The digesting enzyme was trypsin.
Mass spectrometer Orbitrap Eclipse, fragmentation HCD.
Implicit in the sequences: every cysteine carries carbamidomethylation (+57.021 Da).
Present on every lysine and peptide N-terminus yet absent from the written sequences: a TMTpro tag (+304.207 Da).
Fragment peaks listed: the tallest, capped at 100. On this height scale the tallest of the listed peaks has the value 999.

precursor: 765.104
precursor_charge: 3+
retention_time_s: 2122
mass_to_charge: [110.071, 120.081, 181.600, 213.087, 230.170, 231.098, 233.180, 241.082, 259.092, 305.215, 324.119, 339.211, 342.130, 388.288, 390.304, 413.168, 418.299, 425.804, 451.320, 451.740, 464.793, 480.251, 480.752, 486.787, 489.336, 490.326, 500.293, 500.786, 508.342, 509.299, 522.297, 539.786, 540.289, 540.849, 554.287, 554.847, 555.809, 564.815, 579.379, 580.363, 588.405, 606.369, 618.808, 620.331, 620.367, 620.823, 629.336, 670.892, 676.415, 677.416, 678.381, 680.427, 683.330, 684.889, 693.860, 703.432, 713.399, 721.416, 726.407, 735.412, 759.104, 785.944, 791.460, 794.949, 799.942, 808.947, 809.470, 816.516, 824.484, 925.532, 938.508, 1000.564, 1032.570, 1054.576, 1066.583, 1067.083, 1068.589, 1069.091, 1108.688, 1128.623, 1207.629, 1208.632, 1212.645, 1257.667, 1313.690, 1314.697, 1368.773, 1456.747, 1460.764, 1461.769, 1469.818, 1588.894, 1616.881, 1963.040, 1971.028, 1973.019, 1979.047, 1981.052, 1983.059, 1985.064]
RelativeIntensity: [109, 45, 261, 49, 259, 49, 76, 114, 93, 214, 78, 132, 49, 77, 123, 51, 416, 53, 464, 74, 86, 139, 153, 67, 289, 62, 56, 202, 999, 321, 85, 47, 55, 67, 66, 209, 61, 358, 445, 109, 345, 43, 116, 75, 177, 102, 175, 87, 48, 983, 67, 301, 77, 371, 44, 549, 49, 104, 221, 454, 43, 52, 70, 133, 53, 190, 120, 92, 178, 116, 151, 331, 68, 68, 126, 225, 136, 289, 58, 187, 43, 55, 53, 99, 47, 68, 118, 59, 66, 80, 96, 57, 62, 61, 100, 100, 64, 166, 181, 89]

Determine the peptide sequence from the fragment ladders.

Precursor neutral mass is 2292.290 Da (m/z 765.104, charge state 3+).

y-ion ladder, read starting at the C-terminus, from H2O plus a proton (19.018):
y1 451.320: +432.302 = K(+304.21)
y2 580.363: +129.043 = E
y3 677.416: +97.053 = P
y4 824.484: +147.068 = F
y5 925.532: +101.048 = T
y6 1054.576: +129.044 = E
Delta (MH+ - last y): 1238.72 = an unresolved gap

b-ion ladder, read starting at the N-terminus, from a single proton (1.007):
b1 418.299: +417.292 = L/I with the terminal +304.21
b? 1108.688: +690.389 = an unresolved gap
b? 1368.773: +260.085 = tentatively E + M, order unknown
b? 1469.818: +101.045 = T
b? 1616.881: +147.063 = F
Interval from the last b ion to the full peptide (MH+ less H2O): 658.41 = an unresolved gap

Between the cleavages of b 1108.688 and y 1054.576, by the precursor mass: 131.04 = M

Combined: L[690.389 Da]METFPEK. These steps give only the mass of each gap. L stands for leucine or isoleucine, which have the same mass.

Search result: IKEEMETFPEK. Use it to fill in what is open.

Gap 690.389 -> K(tmtpro)EE (690.387)
The peptide's calculated mass is 2292.286 Da.

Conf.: 99%
Peak annotations:
451.320  y1
580.363  y2
677.416  y3
339.211  y3++
824.484  y4
925.532  y5
1054.576  y6
938.508  y10++
418.299  b1
425.804  b2++
490.326  b3++
1108.688  b4
554.847  b4++
620.367  b5++
1368.773  b6
684.889  b6++
1469.818  b7
735.412  b7++
1616.881  b8
808.947  b8++
726.407  b7-H2O++
799.942  b8-H2O++
390.304  a1
1588.894  a8
759.104  precursor-H2O+++
120.081  imm. F
305.215  cleaved tag